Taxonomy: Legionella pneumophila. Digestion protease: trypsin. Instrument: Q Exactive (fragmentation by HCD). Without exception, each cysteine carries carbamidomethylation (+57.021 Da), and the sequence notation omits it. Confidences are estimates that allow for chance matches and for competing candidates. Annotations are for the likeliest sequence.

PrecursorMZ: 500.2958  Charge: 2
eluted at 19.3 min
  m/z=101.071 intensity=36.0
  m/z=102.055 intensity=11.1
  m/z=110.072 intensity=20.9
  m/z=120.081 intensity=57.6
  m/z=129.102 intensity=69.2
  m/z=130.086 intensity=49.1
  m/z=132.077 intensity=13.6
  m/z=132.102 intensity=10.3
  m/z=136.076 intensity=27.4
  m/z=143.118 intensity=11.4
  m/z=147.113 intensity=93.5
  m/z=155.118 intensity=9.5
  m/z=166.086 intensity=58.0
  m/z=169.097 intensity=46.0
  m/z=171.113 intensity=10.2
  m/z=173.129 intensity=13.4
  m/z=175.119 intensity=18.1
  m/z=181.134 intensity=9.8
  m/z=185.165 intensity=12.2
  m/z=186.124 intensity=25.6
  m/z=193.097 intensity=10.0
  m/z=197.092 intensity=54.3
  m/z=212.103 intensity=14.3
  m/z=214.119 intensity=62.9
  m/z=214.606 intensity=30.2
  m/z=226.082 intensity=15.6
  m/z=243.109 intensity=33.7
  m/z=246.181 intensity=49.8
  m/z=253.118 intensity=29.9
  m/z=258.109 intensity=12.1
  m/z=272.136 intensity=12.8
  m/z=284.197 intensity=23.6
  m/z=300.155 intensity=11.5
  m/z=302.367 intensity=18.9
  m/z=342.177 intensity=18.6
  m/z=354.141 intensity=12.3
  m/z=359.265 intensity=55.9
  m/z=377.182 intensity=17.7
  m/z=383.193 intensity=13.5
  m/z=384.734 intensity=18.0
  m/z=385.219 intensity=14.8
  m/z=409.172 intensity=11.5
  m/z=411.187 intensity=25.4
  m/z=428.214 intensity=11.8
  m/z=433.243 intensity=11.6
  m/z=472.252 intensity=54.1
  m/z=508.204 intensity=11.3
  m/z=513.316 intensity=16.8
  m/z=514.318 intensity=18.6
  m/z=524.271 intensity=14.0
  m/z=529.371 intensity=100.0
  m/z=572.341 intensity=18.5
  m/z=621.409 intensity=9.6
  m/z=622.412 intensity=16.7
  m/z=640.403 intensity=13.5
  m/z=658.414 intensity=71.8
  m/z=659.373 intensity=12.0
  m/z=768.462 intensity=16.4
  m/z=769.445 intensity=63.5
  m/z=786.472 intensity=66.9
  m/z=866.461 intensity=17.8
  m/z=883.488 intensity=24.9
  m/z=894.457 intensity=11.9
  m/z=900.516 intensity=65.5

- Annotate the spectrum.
  147.11 [y1]; 246.18 [y2]; 359.27 [y3]; 529.37 [y5]; 658.41 [y6]; 786.47 [y7]; 900.52 [y8]; 214.12 [b2]; 342.18 [b3]; 129.10 [y1-18]; 130.09 [y1-17]; 640.40 [y6-18]; 768.46 [y7-18]; 769.45 [y7-17]; 384.73 [y7-18^2]; 883.49 [y8-17]; 197.09 [b2-17]; 186.12 [a2]; 143.12 [int. GI-28]; 171.11 [int. GI]; 243.11 [int. NQ]; 258.11 [int. QE]; 284.20 [int. GIL]; 300.16 [int. EGI]; 428.21 [int. QEGI]; 101.07 [immonium Q]; 102.06 [immonium E]

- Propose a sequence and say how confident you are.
  VNQEGILVK (confident, 99%)